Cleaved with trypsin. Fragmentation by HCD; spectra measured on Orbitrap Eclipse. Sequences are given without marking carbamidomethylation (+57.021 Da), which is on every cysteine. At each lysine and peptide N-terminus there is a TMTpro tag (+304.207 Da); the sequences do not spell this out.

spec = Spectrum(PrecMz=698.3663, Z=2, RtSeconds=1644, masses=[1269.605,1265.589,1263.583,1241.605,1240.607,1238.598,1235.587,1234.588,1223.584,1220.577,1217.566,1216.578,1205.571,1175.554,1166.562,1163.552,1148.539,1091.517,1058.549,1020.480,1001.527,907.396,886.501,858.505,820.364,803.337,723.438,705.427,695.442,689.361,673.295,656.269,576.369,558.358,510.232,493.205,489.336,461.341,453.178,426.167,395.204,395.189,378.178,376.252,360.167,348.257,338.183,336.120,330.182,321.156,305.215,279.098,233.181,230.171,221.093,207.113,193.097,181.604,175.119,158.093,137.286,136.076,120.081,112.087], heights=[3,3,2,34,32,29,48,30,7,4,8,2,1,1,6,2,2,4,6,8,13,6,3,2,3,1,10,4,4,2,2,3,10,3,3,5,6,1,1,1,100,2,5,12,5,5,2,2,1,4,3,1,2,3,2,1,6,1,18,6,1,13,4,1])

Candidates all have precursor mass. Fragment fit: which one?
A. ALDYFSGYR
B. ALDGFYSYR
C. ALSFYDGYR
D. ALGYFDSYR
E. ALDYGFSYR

C
A count of matched b and y ions gives 9 for A, 7 for B, 15 for C, 7 for D and 7 for E.

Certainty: near certain
Peak labels:
  112.087 imm(R-NH3)
  120.081 imm(F)
  136.076 imm(Y)
  158.093 y1-NH3
  175.119 y1
  193.097 internal-GY-CO
  221.093 internal-GY
  279.098 internal-YD
  305.215 cleaved tag
  321.156 y2-NH3
  336.120 internal-YDG
  338.183 y2
  348.257 a1
  376.252 b1
  378.178 y3-NH3
  395.204 y3
  426.167 internal-FYD
  461.341 a2
  489.336 b2
  493.205 y4-NH3
  510.232 y4
  558.358 b3-H2O
  576.369 b3
  656.269 y5-NH3
  673.295 y5
  689.361 p-H2O^2
  695.442 a4
  705.427 b4-H2O
  723.438 b4
  803.337 y6-NH3
  820.364 y6
  858.505 a5
  886.501 b5
  907.396 y7
  1001.527 b6
  1020.480 y8
  1058.549 b7